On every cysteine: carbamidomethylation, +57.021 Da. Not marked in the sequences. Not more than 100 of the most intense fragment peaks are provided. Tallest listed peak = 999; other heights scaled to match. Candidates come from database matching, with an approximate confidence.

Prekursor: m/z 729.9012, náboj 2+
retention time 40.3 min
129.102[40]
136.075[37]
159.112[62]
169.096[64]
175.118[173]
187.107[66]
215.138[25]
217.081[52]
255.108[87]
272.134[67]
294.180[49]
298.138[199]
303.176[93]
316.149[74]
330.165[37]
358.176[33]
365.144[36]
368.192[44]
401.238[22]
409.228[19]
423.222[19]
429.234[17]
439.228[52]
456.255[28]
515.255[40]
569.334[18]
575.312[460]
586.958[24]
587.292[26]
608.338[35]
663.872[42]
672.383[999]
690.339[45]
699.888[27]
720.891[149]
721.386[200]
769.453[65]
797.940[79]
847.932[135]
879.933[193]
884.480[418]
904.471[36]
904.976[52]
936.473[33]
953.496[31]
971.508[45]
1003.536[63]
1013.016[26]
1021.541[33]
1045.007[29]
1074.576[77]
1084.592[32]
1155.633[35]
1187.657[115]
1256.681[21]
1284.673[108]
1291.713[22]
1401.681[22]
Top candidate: DRLALTVDSLAER
Confidence: 99%
PTMs: none
Monoisotopic mass: 1457.7838 Da
Precursor error: +2.8 ppm
Explained intensity: 72%
Bonds covered: 11 of 12
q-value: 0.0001
Neutral mass: 1457.788 Da
Residues the ladder does not order: T6-V7
Peak labels:
175.12,y1
215.14,internal LT
255.11,b2-NH3
272.13,b2
298.14,internal TVD-H2O
316.15,internal TVD
368.19,b3-NH3
429.23,internal LTVD
439.23,b4-NH3
456.26,b4
569.33,b5
575.31,y5
663.87,y12-NH3²⁺
672.38,y12²⁺
690.34,y6
720.89,precursor-H2O²⁺
721.39,precursor-NH3²⁺
769.45,b7
884.48,b8
953.50,b9-H2O
971.51,b9
1003.54,y9
1074.58,y10
1084.59,b10
1155.63,b11
1187.66,y11
1256.68,a12
1284.67,b12

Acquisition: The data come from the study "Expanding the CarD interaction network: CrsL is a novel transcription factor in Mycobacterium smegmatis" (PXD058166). The sample was obtained from Mycolicibacterium smegmatis. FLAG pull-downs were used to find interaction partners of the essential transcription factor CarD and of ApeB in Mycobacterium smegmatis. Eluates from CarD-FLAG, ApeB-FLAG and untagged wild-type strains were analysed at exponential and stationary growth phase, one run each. The sample: material: cells; genotype: ApeB-FLAG; treatment: anhydrotetracycline induction; dose: 10 ng/mL anhydrotetracycline; time: stationary phase (24 h); medium: Middlebrook 7H9 with 0.2% glycerol and 0.05% Tween 80; extract: anti-FLAG immunoprecipitation eluate. Cleaved with trypsin. Acquisition details: instrument Orbitrap Fusion Lumos, fragmentation HCD.